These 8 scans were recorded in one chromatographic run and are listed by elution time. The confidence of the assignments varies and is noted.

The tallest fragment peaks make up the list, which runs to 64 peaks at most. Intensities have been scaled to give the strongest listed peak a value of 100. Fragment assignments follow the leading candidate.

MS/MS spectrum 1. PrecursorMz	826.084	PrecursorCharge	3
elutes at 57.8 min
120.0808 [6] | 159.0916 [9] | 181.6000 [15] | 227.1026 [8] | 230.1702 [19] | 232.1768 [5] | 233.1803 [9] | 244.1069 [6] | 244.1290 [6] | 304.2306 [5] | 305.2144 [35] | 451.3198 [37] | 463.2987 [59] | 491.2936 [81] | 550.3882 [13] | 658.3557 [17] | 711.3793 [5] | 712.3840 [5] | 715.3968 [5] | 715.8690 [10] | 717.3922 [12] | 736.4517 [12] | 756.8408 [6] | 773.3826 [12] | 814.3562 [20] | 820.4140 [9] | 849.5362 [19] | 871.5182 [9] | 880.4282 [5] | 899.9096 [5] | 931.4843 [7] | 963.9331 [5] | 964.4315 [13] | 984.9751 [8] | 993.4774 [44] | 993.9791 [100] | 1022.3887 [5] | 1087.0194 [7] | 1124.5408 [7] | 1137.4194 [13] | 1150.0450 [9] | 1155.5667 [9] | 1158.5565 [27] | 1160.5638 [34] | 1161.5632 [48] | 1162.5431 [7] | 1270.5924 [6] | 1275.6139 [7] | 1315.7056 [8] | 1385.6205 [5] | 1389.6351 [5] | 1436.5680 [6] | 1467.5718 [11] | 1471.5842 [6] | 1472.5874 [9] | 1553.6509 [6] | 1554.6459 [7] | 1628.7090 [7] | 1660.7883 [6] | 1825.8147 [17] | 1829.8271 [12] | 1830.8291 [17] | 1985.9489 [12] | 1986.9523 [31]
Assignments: {"451.3198": "y1+", "550.3882": "y2+", "736.4517": "y4+", "849.5362": "y5+", "1315.7056": "y9+", "658.3557": "y9++", "715.8690": "y10++", "773.3826": "y11++", "1660.7883": "y12+", "880.4282": "y13++", "1985.9489": "y15+", "993.4774": "y15++", "491.2936": "b1+", "717.3922": "b3+", "931.4843": "b5+", "463.2987": "a1+", "820.4140": "precursor-NH3+++", "159.0916": "Imm-W", "305.2144": "whole tag", "993.9791": "y15++ 13C"}
Matches:
#1 (tmtpro)-WPEVDDDSIEDLGEVK(tmtpro), carrying a sodium ion in place of a proton (+21.982 Da) at an undetermined site - 90%

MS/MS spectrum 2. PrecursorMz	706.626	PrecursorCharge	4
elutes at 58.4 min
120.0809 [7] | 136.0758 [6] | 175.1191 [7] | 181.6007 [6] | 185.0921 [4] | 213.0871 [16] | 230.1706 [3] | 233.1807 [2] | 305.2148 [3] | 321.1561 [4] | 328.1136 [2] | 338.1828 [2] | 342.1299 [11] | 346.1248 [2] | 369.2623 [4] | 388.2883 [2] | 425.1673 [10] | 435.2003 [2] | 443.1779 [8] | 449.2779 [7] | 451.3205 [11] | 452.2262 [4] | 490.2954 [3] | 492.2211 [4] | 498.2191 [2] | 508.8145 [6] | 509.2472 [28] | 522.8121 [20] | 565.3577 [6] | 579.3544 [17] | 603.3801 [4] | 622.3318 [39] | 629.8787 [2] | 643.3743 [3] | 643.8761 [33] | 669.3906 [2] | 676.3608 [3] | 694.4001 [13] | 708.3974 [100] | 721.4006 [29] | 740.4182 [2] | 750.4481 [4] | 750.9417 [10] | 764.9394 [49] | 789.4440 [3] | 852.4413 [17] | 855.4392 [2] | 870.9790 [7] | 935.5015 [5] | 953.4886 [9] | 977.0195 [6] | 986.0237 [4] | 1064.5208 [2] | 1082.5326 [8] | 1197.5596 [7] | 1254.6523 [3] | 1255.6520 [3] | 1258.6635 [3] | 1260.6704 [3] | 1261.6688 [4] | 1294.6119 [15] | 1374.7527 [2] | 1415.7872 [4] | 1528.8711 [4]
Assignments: {"175.1191": "y1+", "338.1828": "y2+", "452.2262": "y3+", "509.2472": "y4+", "622.3318": "y5+", "721.4006": "y6+", "852.4413": "y7+", "953.4886": "y8+", "1082.5326": "y9+", "1197.5596": "y10+", "1294.6119": "y11+", "369.2623": "b1++", "449.2779": "b2++", "522.8121": "b3++", "579.3544": "b4++", "643.8761": "b5++", "1415.7872": "b6+", "708.3974": "b6++", "1528.8711": "b7+", "764.9394": "b7++", "870.9790": "b9++", "935.5015": "b10++", "986.0237": "b11++", "321.1561": "y2-NH3+", "435.2003": "y3-NH3+", "492.2211": "y4-NH3+", "1064.5208": "y9-H2O+", "977.0195": "b11-H2O++", "185.0921": "PD-CO internal", "213.0871": "PD internal", "328.1136": "DET-H2O internal", "342.1299": "PDE internal", "346.1248": "DET internal", "443.1779": "PDET internal", "120.0809": "Imm-F", "136.0758": "Imm-Y", "305.2148": "whole tag"}
Matches:
#1 (tmtpro)-K(tmtpro)C(cam)FIEEIPDETMVIGNYR via the M+1 peak - 99%

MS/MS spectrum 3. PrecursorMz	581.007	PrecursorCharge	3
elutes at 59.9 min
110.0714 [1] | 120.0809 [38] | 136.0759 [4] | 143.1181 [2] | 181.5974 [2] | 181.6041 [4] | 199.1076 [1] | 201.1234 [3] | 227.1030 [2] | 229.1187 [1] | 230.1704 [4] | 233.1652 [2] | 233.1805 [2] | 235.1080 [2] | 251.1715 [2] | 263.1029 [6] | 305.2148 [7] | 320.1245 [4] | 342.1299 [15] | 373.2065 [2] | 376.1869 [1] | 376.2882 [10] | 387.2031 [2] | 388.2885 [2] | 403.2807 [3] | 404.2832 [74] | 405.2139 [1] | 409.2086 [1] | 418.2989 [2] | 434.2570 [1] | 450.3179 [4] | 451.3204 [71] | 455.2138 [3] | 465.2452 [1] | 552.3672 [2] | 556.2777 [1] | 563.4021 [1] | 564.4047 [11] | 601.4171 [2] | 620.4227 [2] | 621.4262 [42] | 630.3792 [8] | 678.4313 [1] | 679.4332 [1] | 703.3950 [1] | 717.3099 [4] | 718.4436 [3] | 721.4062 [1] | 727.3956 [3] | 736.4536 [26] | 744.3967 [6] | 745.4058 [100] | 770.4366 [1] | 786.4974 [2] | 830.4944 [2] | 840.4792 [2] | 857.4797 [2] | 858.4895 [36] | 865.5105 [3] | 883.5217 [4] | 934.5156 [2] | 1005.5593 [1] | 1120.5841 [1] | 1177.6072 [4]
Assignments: {"451.3204": "y1+", "564.4047": "y2+", "621.4262": "y3+", "736.4536": "y4+", "883.5217": "y5+", "404.2832": "b1+", "630.3792": "b3+", "745.4058": "b4+", "858.4895": "b5+", "1005.5593": "b6+", "1120.5841": "b7+", "1177.6072": "b8+", "718.4436": "y4-H2O+", "727.3956": "b4-H2O+", "840.4792": "b5-H2O+", "376.2882": "a1+", "830.4944": "a5+", "199.1076": "PE-CO internal", "201.1234": "DL-CO internal", "227.1030": "PE internal", "229.1187": "DL internal", "235.1080": "FN(deam)-CO internal", "263.1029": "FN(deam) internal", "320.1245": "FN(deam)G internal", "342.1299": "PED internal", "376.1869": "DLF internal", "455.2138": "PEDL internal", "717.3099": "PEDLFN(deam) internal", "120.0809": "Imm-F", "305.2148": "whole tag"}
Matches:
#1 (tmtpro)-VPEDLFN(deam)GLK(tmtpro) - 99%

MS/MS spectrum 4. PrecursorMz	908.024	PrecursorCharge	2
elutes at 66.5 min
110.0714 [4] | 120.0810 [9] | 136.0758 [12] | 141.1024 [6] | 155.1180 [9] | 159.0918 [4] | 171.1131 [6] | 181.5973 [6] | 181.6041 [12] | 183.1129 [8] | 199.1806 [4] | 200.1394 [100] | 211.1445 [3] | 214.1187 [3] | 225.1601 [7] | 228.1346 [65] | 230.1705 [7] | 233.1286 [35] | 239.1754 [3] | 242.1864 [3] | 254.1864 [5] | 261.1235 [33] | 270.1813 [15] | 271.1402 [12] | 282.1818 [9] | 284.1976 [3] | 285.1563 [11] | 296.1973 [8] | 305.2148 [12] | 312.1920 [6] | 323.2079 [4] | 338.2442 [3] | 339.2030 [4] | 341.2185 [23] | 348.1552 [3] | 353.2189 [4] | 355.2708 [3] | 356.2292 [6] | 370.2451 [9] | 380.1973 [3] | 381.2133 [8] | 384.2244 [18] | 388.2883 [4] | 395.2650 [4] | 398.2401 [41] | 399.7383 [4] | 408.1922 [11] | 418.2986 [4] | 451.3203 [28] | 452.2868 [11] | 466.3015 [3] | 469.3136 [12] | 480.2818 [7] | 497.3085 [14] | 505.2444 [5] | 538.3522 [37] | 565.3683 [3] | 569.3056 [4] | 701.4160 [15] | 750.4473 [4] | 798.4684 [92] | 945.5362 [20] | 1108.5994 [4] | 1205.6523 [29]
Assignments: {"451.3203": "y1+", "538.3522": "y2+", "701.4160": "y3+", "798.4684": "y4+", "945.5362": "y5+", "1108.5994": "y6+", "1205.6523": "y7+", "228.1346": "b2+", "341.2185": "b3+", "398.2401": "b4+", "497.3085": "b5+", "323.2079": "b3-H2O+", "381.2133": "b4-NH3+", "480.2818": "b5-NH3+", "200.1394": "a2+", "370.2451": "a4+", "469.3136": "a5+", "171.1131": "IG internal", "211.1445": "IP internal", "233.1286": "PY-CO internal", "261.1235": "PY internal", "270.1813": "IGV internal", "284.1976": "IIG internal", "348.1552": "PYS internal", "408.1922": "PYF internal", "505.2444": "PYFP internal", "120.0810": "Imm-F", "136.0758": "Imm-Y", "305.2148": "whole tag"}
Matches:
#1 NIIGVIPYFPYSK(tmtpro) - 99%

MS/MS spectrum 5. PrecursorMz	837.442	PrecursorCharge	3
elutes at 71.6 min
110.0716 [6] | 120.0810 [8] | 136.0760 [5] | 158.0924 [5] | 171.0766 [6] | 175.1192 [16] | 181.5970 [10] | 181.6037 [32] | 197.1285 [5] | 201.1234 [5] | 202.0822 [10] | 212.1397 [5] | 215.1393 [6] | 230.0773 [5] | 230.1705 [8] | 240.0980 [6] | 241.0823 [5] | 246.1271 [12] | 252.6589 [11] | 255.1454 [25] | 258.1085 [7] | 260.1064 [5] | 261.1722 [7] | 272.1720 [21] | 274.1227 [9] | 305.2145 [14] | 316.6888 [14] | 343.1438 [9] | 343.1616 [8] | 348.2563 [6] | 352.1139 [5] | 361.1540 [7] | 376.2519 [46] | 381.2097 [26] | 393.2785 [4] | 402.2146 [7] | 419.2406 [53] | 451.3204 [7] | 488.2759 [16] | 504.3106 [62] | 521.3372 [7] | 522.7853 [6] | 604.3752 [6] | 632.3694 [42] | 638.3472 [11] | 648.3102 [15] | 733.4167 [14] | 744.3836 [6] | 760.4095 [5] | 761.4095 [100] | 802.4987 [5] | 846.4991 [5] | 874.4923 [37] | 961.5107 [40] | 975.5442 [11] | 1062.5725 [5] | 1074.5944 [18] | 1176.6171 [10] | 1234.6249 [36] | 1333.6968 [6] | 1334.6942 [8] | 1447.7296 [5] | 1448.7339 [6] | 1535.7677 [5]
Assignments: {"175.1192": "y1+", "272.1720": "y2+", "419.2406": "y3+", "648.3102": "y5+", "961.5107": "y8+", "1074.5944": "y9+", "1234.6249": "y10+", "1333.6968": "y11+", "1447.7296": "y12+", "376.2519": "b1+", "504.3106": "b2+", "632.3694": "b3+", "761.4095": "b4+", "874.4923": "b5+", "975.5442": "b6+", "1062.5725": "b7+", "1176.6171": "b8+", "158.0924": "y1-NH3+", "255.1454": "y2-NH3+", "402.2146": "y3-NH3+", "744.3836": "b4-NH3+", "348.2563": "a1+", "604.3752": "a3+", "733.4167": "a4+", "846.4991": "a5+", "197.1285": "LT-H2O internal", "201.1234": "LS internal", "202.0822": "SN internal", "215.1393": "LT internal", "230.0773": "ND internal", "240.0980": "QE-H2O internal", "246.1271": "C(cam)L-CO internal", "258.1085": "QE internal", "260.1064": "VC(cam) internal", "274.1227": "C(cam)L internal", "343.1438": "C(cam)LS-H2O internal", "343.1616": "LND internal", "361.1540": "C(cam)LS internal", "120.0810": "Imm-F", "305.2145": "whole tag", "1334.6942": "y11+ 13C", "1448.7339": "y12+ 13C"}
Matches:
#1 (tmtpro)-AQQELTSNVC(cam)LSILNDFPR via the M+1 peak - 99%

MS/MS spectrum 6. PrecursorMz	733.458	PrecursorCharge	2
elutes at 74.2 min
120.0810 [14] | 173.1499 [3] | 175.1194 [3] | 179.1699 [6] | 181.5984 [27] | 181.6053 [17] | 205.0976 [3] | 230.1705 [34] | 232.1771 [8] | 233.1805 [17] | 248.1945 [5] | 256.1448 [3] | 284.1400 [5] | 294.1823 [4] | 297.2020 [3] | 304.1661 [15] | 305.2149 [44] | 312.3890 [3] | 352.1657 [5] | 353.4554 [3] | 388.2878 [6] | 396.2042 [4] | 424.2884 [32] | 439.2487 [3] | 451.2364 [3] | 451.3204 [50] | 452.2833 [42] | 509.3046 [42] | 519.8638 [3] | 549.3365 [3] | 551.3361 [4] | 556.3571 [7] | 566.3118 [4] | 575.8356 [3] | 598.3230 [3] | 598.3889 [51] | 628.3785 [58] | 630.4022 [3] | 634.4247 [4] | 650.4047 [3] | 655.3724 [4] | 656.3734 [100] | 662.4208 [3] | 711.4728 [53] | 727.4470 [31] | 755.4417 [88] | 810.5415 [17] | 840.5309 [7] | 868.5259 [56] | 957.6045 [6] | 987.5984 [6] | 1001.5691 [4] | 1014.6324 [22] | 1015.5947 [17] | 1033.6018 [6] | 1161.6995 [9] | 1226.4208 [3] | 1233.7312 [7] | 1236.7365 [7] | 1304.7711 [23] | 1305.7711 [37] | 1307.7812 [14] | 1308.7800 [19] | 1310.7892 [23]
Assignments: {"451.3204": "y1+", "598.3889": "y2+", "711.4728": "y3+", "810.5415": "y4+", "957.6045": "y5+", "1014.6324": "y6+", "452.2833": "b1+", "509.3046": "b2+", "656.3734": "b3+", "755.4417": "b4+", "868.5259": "b5+", "1015.5947": "b6+", "424.2884": "a1+", "628.3785": "a3+", "727.4470": "a4+", "840.5309": "a5+", "987.5984": "a6+", "205.0976": "GF internal", "304.1661": "GFV internal", "120.0810": "Imm-F", "305.2149": "whole tag"}
Matches:
#1 (tmtpro)-FGFVLFK(tmtpro) - 99%

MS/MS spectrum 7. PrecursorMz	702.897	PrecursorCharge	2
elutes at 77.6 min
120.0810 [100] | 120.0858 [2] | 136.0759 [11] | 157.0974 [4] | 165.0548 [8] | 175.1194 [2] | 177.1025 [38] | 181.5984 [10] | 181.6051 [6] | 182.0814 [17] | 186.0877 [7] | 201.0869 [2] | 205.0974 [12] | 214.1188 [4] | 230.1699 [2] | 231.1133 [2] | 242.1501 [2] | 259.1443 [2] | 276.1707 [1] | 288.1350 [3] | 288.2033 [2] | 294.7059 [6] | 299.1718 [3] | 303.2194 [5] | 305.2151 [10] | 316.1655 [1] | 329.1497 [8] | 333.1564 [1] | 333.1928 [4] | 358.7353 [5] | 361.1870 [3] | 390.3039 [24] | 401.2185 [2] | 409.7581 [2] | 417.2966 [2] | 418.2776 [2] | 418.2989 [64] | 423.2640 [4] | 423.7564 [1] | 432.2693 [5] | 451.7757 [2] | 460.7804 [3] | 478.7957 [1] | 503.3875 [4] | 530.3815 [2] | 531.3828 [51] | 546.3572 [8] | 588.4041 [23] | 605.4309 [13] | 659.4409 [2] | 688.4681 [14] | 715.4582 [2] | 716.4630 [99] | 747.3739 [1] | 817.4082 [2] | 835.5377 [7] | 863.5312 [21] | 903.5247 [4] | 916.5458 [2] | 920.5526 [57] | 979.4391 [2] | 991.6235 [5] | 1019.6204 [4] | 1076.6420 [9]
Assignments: {"182.0814": "y1+", "329.1497": "y2+", "418.2989": "b1+", "531.3828": "b2+", "588.4041": "b3+", "716.4630": "b4+", "863.5312": "b5+", "920.5526": "b6+", "1019.6204": "b7+", "1076.6420": "b8+", "903.5247": "b6-NH3+", "390.3039": "a1+", "503.3875": "a2+", "688.4681": "a4+", "835.5377": "a5+", "991.6235": "a7+", "157.0974": "GV internal", "177.1025": "FG-CO internal", "186.0877": "GQ internal", "205.0974": "FG internal", "214.1188": "GVG internal", "299.1718": "IGQ internal", "333.1564": "GQF internal", "361.1870": "FGVG internal", "120.0810": "Imm-F", "136.0759": "Imm-Y", "305.2151": "whole tag"}
Matches:
#1 (tmtpro)-LIGQFGVGFY - 70%
#2 (tmtpro)-IIGQFGVGFY - 30%

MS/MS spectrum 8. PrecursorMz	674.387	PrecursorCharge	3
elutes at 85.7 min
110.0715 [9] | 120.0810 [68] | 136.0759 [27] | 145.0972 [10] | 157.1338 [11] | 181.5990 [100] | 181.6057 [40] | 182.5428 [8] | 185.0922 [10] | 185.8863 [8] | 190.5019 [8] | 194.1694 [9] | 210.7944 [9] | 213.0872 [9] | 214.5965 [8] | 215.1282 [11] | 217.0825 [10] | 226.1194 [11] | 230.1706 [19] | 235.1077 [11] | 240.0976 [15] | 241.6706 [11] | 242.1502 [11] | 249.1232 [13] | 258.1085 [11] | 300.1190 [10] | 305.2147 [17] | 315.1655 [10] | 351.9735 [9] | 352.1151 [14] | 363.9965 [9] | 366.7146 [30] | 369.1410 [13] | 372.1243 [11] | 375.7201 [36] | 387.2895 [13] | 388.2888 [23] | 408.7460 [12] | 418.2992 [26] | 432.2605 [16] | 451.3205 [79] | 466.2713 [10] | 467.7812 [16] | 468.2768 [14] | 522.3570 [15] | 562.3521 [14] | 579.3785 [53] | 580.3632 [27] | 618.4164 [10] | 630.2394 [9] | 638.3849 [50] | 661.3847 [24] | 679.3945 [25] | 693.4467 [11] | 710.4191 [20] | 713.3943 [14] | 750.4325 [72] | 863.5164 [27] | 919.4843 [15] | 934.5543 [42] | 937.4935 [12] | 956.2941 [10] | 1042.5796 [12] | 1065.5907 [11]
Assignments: {"451.3205": "y1+", "522.3570": "y2+", "579.3785": "y3+", "710.4191": "y4+", "679.3945": "b4+", "750.4325": "b5+", "863.5164": "b6+", "934.5543": "b7+", "1065.5907": "b8+", "562.3521": "y3-NH3+", "661.3847": "b4-H2O+", "120.0810": "Imm-F", "305.2147": "whole tag"}
Matches:
#1 (tmtpro)-SISSALAMVFMGAK(tmtpro) - 98%

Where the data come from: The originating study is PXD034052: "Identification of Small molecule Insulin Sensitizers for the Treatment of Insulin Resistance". The biological source of the sample is Mus musculus. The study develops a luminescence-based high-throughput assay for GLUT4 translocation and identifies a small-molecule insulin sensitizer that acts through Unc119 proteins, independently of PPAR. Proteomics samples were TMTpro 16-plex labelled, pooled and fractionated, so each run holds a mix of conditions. Reduction, alkylation, SP3 cleanup, trypsin/Lys-C digestion, TMTpro-16plex labelling, pooling, basic pH reverse-phase fractionation (24 fractions, 12 analysed), stage-tip desalting, LC-MS/MS on Orbitrap Eclipse. Proteolysis was carried out with trypsin. The instrument in this experiment was Orbitrap Eclipse; ions were fragmented by HCD.